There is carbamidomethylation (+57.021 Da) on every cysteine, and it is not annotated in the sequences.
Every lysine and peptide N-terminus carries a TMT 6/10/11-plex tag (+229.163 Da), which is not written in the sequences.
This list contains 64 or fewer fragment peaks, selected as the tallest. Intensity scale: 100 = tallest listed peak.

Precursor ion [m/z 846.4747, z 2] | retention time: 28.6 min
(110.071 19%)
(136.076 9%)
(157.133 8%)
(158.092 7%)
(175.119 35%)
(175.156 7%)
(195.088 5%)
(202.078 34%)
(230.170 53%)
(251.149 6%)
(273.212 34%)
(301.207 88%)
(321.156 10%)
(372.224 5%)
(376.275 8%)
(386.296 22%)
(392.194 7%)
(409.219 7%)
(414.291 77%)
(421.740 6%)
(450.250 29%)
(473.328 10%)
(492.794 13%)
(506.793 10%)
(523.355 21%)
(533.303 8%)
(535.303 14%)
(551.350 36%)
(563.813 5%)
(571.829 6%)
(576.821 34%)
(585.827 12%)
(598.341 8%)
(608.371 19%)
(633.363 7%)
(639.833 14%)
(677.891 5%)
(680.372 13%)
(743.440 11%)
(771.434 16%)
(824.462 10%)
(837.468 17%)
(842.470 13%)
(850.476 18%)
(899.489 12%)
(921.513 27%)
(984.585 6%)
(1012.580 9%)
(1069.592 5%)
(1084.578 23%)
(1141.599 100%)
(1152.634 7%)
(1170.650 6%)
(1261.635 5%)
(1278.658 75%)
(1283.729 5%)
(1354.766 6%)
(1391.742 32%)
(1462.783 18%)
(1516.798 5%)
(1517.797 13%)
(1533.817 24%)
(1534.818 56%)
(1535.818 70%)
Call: ALHGYAGIGTIAYR (65%) / ALHGYAGIGTLAYR (30%)
Measured neutral mass: 1690.935 Da
Assigned peaks for the first candidate: y11 = 1141.60; b1 = 301.21; b2 = 414.29; y12 = 1278.66; intact tag = 230.17; b3 = 551.35; y1 = 175.12; b10-H2O 2+ = 576.82; a1 = 273.21; y13 = 1391.74; b7 2+ = 450.25; y9 = 921.51; y10 = 1084.58; a2 = 386.30; a3 = 523.36; b4 = 608.37; imm. H = 110.07; y8 = 850.48; parent-H2O 2+ = 837.47; b5 = 771.43; b9 2+ = 535.30; y12 2+ = 639.83; y6 = 680.37; b6 = 842.47; b10 2+ = 585.83; b7 = 899.49; a5 = 743.44; y2-NH3 = 321.16; b8 2+ = 506.79; b6-H2O = 824.46; imm. Y = 136.08; b8 = 1012.58; b10-H2O = 1152.63; b11-H2O 2+ = 633.36; y1-NH3 = 158.09; y3 = 409.22; y3-NH3 = 392.19; b12 = 1354.77; b10 = 1170.65; a8 = 984.59; internal-LH = 251.15; b12 2+ = 677.89; internal-HG = 195.09; b9 = 1069.59; y12-NH3 = 1261.64; b11 = 1283.73

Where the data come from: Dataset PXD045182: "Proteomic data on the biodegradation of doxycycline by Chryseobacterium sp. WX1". Organism of origin: Chryseobacterium sp. P567. The sample: strain: WX1; material: cells; time: 24 h; medium: doxycycline degradation medium. Proteins were subjected to digestion with trypsin. Fragmentation: HCD; instrument: Orbitrap Exploris 480.